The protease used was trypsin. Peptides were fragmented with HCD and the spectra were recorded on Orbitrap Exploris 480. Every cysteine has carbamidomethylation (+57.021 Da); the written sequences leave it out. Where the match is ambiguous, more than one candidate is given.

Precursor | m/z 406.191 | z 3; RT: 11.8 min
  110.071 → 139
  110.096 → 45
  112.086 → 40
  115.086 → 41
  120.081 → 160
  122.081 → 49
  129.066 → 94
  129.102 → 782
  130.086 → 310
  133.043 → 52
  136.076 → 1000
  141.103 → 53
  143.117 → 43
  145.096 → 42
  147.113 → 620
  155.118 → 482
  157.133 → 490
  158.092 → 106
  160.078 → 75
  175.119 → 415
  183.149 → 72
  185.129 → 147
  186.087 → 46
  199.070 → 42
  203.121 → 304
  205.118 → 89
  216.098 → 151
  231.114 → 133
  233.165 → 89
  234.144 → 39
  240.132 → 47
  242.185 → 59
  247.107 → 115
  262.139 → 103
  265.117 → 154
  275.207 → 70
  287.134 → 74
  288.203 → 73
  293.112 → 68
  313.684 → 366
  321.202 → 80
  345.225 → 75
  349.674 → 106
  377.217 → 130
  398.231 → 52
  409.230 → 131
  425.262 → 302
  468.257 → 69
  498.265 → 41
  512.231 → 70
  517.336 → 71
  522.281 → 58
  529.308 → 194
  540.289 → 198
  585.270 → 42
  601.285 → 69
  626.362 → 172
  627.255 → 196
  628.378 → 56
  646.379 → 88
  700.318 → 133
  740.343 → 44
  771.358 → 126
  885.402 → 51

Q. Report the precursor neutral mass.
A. 1215.551 Da, where the mass equals 3 times (m/z − 1.00728).

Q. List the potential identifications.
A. VMTNACN[Deamidated]HLR, probability 99%

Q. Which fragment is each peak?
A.
  175.119 y(1)
  288.203 y(2)
  425.262 y(3)
  540.289 y(4)
  700.318 y(5)
  771.358 y(6)
  885.402 y(7)
  231.114 b(2)
  158.092 y(1)-NH3
  522.281 y(4)-H2O
  203.121 a(2)
  287.134 internal TNA
  110.071 immonium H
  112.086 immonium R-NH3
  133.043 immonium C(cam)

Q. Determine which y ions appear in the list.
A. y1, y2, y3, y4, y5, y6 and y7.

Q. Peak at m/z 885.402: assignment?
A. The peak at m/z 885.402 comes from y(7), that is, the last 7 residues (NACNHLR), charge 1+.

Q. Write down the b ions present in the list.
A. b2.